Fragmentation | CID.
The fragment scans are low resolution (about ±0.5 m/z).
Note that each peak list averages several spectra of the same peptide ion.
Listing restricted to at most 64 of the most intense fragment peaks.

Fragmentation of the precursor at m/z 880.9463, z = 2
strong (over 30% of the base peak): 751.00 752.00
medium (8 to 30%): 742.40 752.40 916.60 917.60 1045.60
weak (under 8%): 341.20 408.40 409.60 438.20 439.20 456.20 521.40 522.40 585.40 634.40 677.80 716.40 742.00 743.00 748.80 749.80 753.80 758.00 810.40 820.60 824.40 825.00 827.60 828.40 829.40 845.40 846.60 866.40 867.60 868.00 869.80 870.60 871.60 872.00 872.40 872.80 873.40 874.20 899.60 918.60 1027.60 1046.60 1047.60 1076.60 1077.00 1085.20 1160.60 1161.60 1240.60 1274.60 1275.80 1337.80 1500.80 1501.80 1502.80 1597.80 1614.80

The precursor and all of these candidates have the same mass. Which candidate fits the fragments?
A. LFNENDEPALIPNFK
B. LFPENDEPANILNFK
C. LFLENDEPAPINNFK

Answer: B, LFPENDEPANILNFK.

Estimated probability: 99%
Identified fragments:
751.00 → y13^2+
916.60 → y8
917.60 → y8 iso1
1045.60 → y9
521.40 → y4
1046.60 → y9 iso1
634.40 → y5
872.00 → prec-H2O^2+
1160.60 → y10
408.40 → y3
824.40 → y14^2+
845.40 → b7
828.40 → b7-NH3
1500.80 → y13
1161.60 → y10 iso1
522.40 → y4 iso1
1274.60 → y11
1027.60 → y9-H2O
1501.80 → y13 iso1
1614.80 → b14
716.40 → b6
899.60 → y8-NH3
341.20 → b3-NH3
1240.60 → b11
1597.80 → b14-NH3